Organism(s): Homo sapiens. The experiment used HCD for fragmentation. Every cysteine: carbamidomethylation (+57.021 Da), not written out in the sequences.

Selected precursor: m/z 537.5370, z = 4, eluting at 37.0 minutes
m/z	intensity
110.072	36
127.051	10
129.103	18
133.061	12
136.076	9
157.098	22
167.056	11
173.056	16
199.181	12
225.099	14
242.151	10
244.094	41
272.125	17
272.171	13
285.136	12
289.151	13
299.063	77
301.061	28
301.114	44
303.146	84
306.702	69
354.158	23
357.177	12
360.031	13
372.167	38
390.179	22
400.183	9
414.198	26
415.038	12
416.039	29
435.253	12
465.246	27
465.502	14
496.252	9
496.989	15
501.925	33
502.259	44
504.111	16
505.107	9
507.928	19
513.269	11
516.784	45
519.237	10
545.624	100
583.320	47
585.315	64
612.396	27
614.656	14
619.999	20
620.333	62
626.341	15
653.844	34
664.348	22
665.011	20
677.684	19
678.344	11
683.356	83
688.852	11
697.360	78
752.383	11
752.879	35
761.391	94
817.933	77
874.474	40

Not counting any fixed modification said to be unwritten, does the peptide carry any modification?
The answer is no.

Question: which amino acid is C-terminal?
It is arginine (R).

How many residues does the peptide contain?
Its length is 19 residues.

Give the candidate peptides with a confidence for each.
1. VGDQLIQSHHYAADAIRPR: 0.99

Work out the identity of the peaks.
110.072: imm. H | 129.103: a2 | 136.076: imm. Y | 157.098: b2 | 173.056: int. GD | 225.099: int. SH | 242.151: int. QL | 244.094: int. DQ | 272.125: b3 | 272.171: y2 | 301.114: int. GDQ | 306.702: y5 2+ | 357.177: int. DQL | 372.167: int. HYA | 400.183: b4 | 414.198: int. GDQL | 435.253: y8 2+ | 465.246: y12 3+ | 507.928: y13 3+ | 513.269: b5 | 516.784: y9 2+ | 545.624: y14 3+ | 583.320: y15 3+ | 585.315: y10 2+ | 612.396: y5 | 653.844: y11 2+ | 664.348: y17 3+ | 683.356: y18 3+ | 688.852: y12-NH3 2+ | 697.360: y12 2+ | 752.383: y13-H2O 2+ | 752.879: y13-NH3 2+ | 761.391: y13 2+ | 817.933: y14 2+ | 874.474: y15 2+